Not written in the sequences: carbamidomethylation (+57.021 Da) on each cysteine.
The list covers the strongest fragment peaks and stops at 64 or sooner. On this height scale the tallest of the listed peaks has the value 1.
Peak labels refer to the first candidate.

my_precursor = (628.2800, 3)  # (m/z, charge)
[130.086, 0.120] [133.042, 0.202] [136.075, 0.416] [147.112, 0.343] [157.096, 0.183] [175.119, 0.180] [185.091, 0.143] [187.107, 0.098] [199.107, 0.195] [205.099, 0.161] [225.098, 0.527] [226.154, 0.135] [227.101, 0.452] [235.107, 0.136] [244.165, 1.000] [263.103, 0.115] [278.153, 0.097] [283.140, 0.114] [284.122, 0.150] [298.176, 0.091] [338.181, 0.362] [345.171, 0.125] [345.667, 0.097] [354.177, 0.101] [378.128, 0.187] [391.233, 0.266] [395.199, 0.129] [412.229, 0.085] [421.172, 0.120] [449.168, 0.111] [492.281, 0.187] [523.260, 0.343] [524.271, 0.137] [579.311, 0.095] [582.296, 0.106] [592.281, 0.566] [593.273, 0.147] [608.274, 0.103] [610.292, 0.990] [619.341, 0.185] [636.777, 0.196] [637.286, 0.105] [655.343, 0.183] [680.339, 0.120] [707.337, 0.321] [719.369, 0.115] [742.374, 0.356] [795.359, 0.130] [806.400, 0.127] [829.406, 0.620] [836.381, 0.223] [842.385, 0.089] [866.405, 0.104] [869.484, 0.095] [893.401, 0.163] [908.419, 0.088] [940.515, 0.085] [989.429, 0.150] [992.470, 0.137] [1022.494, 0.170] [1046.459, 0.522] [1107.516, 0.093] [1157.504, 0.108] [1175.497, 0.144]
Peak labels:
y1 +K: 147.112
y2 +P: 244.165
y3 +F: 391.233
y4 +T: 492.281
y5 +Y: 655.343
y6 +S: 742.374
y7 +S: 829.406
y8 +C: 989.429
y9 +G: 1046.459
y10 +E: 1175.497
y11²⁺ +P: 636.777
b2 +SH: 225.098
b3 +L: 338.181
b4 +G: 395.199
b5 +Q: 523.260
b6 +S: 610.292
b7 +P: 707.337
b7²⁺: 354.177
b8 +E: 836.381
b9 +G: 893.401
y1-NH3: 130.086
y2-H2O: 226.154
b6-H2O: 592.281
b6-NH3: 593.273
b7-H2O²⁺: 345.171
b7-NH3²⁺: 345.667
a6: 582.296
SP-CO internal: 157.096
SP internal: 185.091
PE-CO internal: 199.107
PE internal: 227.101
PEG internal: 284.122
immonium C(cam): 133.042
immonium Y: 136.075
Matches:
1) SHLGQSPEGCSSYTFPK selected as M+1 - 90%
Theoretical neutral mass: 1880.8363 Da | Matched intensity: 74% | Bond coverage: 15 of 16 | Organism: Homo sapiens | Observed mass: 1881.818 Da (M+1 peak) | Order not fixed by the main ion series: S1-H2

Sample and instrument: The biological material was derived from Homo sapiens. Conditions of this sample: material: cultured cells; medium: RPMI 1640 with 10% fetal calf serum. Fragmentation used: HCD.